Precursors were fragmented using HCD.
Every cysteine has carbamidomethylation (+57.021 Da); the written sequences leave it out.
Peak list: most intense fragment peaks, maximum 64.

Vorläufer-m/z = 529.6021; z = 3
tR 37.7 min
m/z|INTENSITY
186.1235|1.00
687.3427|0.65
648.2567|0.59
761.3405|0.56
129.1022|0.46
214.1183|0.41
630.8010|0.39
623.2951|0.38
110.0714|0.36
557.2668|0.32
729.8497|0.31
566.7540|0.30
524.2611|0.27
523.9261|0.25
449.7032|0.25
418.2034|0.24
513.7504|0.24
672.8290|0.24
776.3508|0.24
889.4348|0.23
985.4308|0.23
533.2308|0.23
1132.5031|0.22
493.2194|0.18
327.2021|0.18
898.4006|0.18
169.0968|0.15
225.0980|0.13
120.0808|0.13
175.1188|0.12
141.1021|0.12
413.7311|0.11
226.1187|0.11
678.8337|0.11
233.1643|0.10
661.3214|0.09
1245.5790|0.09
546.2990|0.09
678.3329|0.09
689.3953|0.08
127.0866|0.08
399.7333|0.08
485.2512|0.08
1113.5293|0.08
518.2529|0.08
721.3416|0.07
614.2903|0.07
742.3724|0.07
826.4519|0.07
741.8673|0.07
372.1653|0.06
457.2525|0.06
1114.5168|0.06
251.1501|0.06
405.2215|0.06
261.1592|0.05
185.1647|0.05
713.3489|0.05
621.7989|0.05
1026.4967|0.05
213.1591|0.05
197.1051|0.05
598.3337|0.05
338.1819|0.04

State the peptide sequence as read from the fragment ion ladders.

The precursor, m/z 529.6021 with charge state 3+, has neutral mass 1585.784 Da.

The y-ion series, read from the C-terminus, with a start of 19.018 (water plus a proton):
y1 175.1188: +156.1010 = R
y3 418.2034: +243.0846 = a gap (could be D + Q, or E + N, or G + W, in either order)
y4 533.2308: +115.0274 = D
y5 648.2567: +115.0259 = D
y6 761.3405: +113.0838 = L/I
y7 898.4006: +137.0601 = H
y8 985.4308: +87.0302 = S
y9 1132.5031: +147.0723 = F
y10 1245.5790: +113.0759 = L/I
From the last y ion to the whole peptide (MH+): 341.21 = an unresolved gap

Here is the b series, read from the N-terminus and starting from a proton (1.007):
b? 689.3953: +688.3880 = an unresolved gap
b? 826.4519: +137.0566 = H

Putting the steps together: <gap 341.21>LFSHLDD<gap 243.0846>R. This is not a full sequence. Each L may be isoleucine.

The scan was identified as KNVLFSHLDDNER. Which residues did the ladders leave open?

The gap of 341.21 is KNV, calculated 341.206.
The gap of 243.0846 is NE, calculated 243.086.
Total: 1585.785 Da calculated, 1585.784 Da from the precursor.

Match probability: 0.99
Peak annotations:
- y1, 175.1188
- y3, 418.2034
- y4, 533.2308
- y5, 648.2567
- y6, 761.3405
- y7, 898.4006
- y7++, 449.7032
- y8, 985.4308
- y8++, 493.2194
- y9, 1132.5031
- y9++, 566.7540
- y10, 1245.5790
- y10++, 623.2951
- y11++, 672.8290
- y12++, 729.8497
- b6, 689.3953
- b7, 826.4519
- b7++, 413.7311
- y6-H2O++, 372.1653
- y10-H2O++, 614.2903
- y12-NH3++, 721.3416
- b2-NH3, 226.1187
- b7-NH3++, 405.2215
- prec-NH3+++, 523.9261
- VL-CO internal, 185.1647
- NV-CO internal, 186.1235
- VL internal, 213.1591
- NV internal, 214.1183
- SH internal, 225.0980
- LF-CO internal, 233.1643
- HL internal, 251.1501
- LF internal, 261.1592
- NVL internal, 327.2021
- SHL internal, 338.1819
- LFSH internal, 485.2512
- imm. H, 110.0714
- imm. F, 120.0808
- prec-NH3+++ M+1, 524.2611